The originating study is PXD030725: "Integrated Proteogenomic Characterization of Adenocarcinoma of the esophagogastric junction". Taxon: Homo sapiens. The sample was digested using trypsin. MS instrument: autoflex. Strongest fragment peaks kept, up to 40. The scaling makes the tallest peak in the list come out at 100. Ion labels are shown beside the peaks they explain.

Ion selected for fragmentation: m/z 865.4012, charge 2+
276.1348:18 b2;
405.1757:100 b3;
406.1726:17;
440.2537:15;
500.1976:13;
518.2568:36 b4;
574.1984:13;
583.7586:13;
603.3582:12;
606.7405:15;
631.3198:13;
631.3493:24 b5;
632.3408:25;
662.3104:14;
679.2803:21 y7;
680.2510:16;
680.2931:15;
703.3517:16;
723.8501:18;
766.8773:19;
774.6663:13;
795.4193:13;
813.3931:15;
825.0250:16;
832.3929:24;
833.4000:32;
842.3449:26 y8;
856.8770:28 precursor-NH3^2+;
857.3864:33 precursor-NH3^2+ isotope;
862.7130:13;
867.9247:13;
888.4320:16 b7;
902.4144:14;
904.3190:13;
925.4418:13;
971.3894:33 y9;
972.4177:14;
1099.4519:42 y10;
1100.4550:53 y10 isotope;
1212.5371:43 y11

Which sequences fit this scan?
  FQELIQEYEDSGGSK - high, 99%